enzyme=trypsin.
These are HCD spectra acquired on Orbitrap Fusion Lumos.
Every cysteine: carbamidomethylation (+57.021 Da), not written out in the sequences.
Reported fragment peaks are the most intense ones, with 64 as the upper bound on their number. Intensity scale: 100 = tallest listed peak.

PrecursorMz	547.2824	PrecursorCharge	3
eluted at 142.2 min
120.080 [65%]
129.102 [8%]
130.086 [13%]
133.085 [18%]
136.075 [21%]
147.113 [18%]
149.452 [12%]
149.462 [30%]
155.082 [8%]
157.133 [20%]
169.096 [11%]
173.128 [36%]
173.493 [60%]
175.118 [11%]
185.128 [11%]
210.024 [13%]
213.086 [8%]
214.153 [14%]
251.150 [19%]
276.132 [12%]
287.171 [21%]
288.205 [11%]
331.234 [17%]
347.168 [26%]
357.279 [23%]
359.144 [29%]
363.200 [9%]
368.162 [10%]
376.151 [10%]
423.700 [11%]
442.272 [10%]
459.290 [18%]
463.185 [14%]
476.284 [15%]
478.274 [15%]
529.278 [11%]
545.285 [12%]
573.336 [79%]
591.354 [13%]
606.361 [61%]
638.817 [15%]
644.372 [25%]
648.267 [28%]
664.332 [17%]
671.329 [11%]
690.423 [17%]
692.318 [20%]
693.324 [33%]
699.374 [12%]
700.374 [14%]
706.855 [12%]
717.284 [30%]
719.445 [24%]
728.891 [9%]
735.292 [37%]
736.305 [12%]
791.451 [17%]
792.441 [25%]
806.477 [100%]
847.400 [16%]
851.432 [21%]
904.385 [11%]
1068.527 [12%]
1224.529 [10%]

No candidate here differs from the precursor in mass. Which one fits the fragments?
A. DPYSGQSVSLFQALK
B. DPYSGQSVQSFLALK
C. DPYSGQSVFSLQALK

A fits best. The number of matched b and y ions is 11 for A, 8 for B and 9 for C.

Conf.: 99%
Fragment annotation: y1 at 147.113; y3 at 331.234; y4 at 459.290; y5 at 606.361; y6 at 719.445; y7 at 806.477; b2 at 213.086; b3 at 376.151; b4 at 463.185; b6 at 648.267; b7 at 735.292; y1-H2O at 129.102; y1-NH3 at 130.086; b7-H2O at 717.284; int(FQA) at 347.168; imm(F) at 120.080; imm(Y) at 136.075